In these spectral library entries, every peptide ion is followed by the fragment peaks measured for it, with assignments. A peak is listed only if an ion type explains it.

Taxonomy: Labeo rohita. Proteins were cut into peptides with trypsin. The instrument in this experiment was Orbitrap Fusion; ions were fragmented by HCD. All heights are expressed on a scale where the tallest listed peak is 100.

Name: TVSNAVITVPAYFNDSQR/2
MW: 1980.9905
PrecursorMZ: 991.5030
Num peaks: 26
120.079 5 imm. F
136.074 3 imm. Y
173.127 3 a2
175.117 6 y1
201.121 5 b2
202.079 3 internal-SN
273.118 7 internal-SNA
372.185 7 internal-VSNA
390.206 7 y3
402.190 3 b4
455.221 15 b5-H2O
456.209 5 b5-NH3
473.233 17 b5
554.286 14 b6-H2O
555.277 3 b6-NH3
572.297 6 b6
619.279 4 y5
667.373 4 b7-H2O
685.383 4 b7
768.419 5 b8-H2O
786.430 4 b8
1097.490 100 y9
1196.557 16 y10
1297.606 41 y11
1410.687 32 y12
1509.749 10 y13
Confidence in the match: almost certain, 99%

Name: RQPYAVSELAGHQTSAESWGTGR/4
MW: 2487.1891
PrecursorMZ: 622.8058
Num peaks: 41
102.054 16 imm. E
110.070 9 imm. H
136.074 12 imm. Y
158.091 7 y1-NH3
159.076 7 internal-SA
159.090 54 imm. W
175.118 10 y1
216.096 15 internal-GTG
217.079 10 internal-SE
232.139 8 y2
266.123 8 internal-HQ
280.132 17 y5-NH3^2
285.164 12 b2
333.186 14 y3
390.207 100 y4
545.280 12 b4
558.281 7 y5-H2O
576.284 36 y5
588.320 8 a5
616.316 61 b5
655.332 11 b12^2
663.316 49 y6
687.393 10 a6
715.384 29 b6
719.361 15 b13^2
722.826 8 y14^2
723.328 11 y14^2 isotope
769.882 15 b14^2
779.367 9 y15^2
784.407 9 b7-H2O
813.391 9 b15^2
839.906 15 b16-H2O^2
843.884 7 y16^2
844.392 8 y16^2 isotope
848.910 11 b16^2
878.405 9 y17-H2O^2
913.435 27 b17^2
931.456 29 b8
947.946 20 b18-H2O^2
950.428 11 y9
1044.545 8 b9
Confidence in the match: almost certain, 99%

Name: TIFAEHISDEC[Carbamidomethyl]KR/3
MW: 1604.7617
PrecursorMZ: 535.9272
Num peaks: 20
102.054 3 imm. E
110.071 16 imm. H
120.080 13 imm. F
175.118 11 y1
187.143 100 a2
197.128 3 b2-H2O
215.138 15 b2
338.144 5 internal-AEH
485.212 11 internal-FAEH
522.743 16 y8^2
578.260 3 y9-H2O^2
587.266 7 y9^2
592.281 7 y4
622.782 10 y10^2
687.808 2 y11-NH3^2
696.316 48 y11^2
752.858 3 y12^2
794.338 33 y6
907.419 20 y7
1044.473 4 y8
Confidence in the match: almost certain, 99%

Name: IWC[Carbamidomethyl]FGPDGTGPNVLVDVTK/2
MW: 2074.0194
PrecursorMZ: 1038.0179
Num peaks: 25
120.079 11 imm. F
129.101 18 y1-H2O
133.042 24 imm. C(cam)
147.111 19 y1
159.090 23 imm. W
248.159 29 y2
272.173 35 a2
280.109 28 internal-C[Carbamidomethyl]F-CO
300.168 100 b2
308.104 20 internal-C[Carbamidomethyl]F
319.120 15 internal-WC[Carbamidomethyl]-CO
347.112 15 internal-WC[Carbamidomethyl]
347.227 19 y3
365.127 34 internal-C[Carbamidomethyl]FG
460.198 79 b3
462.252 53 y4
561.317 33 y5
636.287 18 a5
664.287 15 b5
674.403 42 y6
808.409 24 y16^2
1041.576 59 y10
1199.645 54 y12
1411.722 56 y14
1468.754 76 y15
Confidence in the match: almost certain, 99%